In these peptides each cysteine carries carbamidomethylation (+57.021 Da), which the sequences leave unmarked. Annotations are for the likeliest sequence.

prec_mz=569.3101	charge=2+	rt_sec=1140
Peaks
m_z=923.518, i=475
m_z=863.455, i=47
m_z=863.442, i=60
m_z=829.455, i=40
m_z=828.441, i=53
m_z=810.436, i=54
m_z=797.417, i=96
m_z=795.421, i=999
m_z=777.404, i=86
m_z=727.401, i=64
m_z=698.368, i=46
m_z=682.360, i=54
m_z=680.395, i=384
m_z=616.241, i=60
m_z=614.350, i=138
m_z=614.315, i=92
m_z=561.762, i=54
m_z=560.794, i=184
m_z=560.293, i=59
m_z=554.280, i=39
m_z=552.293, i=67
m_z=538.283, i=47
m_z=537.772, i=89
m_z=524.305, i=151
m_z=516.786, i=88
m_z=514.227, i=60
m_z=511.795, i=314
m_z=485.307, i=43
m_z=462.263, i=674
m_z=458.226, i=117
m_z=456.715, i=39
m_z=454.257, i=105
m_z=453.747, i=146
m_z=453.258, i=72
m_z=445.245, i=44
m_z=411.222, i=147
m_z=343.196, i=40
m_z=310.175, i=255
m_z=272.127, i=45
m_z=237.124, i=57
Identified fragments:
mz,ion
310.18,y2
343.20,b3
411.22,y3
453.26,y8-H2O^2+
453.75,y8-NH3^2+
458.23,b4
462.26,y8^2+
511.80,y9^2+
524.31,y4
560.79,precursor-NH3^2+
614.32,b6
680.40,y6
727.40,b7
777.40,y7-H2O
795.42,y7
810.44,b8-H2O
828.44,b8
923.52,y8
Assignment: DVKDGVITYK
Est. probability: 0.99
Could also be: none found
Modifications: none; Chemical formula: C51H84N12O17; Monoisotopic mass: 1136.6077 Da; Mass error: -1.8 ppm; Intensity explained: 76%; Cleavages seen: 7 of 9; Measured neutral mass: 1136.606 Da; Stretches of unproven order: G5-V6, Y9-K10

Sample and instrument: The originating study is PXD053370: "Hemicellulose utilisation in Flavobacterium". The sample was taken from Flavobacterium sp. F52. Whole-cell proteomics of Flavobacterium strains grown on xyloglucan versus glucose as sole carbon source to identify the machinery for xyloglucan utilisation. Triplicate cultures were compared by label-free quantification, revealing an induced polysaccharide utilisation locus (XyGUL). Sample conditions: material: whole cells; medium: minimal A medium with glucose. The sample was digested using trypsin. Recorded on Orbitrap Fusion.